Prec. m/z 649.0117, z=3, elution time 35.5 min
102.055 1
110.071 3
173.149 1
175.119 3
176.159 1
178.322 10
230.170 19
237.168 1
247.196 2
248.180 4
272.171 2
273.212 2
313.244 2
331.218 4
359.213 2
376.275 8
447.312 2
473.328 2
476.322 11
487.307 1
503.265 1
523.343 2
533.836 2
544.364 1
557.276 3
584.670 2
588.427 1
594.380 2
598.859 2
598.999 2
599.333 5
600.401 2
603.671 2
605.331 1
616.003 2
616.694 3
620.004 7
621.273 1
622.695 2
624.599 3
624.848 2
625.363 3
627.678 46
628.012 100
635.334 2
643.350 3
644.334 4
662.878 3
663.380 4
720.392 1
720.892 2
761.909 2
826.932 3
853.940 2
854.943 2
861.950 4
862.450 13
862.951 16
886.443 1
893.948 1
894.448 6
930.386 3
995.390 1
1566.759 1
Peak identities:
628.012  prec-64(3+) 13C
627.678  prec-64(3+)
230.170  intact tag
476.322  y4(2+)
376.275  y1
331.218  a1
663.380  y7(2+) 13C
662.878  y7(2+)
930.386  b6-64
557.276  b3-64
359.213  b1
720.892  y8(2+) 13C
533.836  y5(2+)
523.343  y2
594.380  y3
720.392  y8(2+)
621.273  b3
102.055  Imm-E
Suggested sequence: (tmt)-EM(ox)DEEDK(tmt)AFK(tmt) (90%)
Formula: C76[13C]12H140N15[15N]3O28S
Explained intensity: 60%
Bond coverage: 8 of 9
Protein: Translation machinery-associated protein 7 (Tma7, Q8K003)
Position in protein: 21-30
Protein's organism: Mus musculus
Stretches of unproven order: none

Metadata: Organism of origin: Mus musculus. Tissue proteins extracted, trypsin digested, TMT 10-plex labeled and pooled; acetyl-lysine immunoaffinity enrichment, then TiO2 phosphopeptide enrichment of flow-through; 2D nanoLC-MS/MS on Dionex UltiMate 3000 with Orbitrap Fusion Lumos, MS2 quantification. Experimental condition: strain: C57BL/6J; material: quadriceps muscle; extract: TiO2 phosphopeptide enrichment (acetyl-lysine flow-through); sex: female; mixed groups: young, aged, aged + Corylin, pooled reference. Peptides were produced with trypsin as the protease. Run on Orbitrap Fusion Lumos.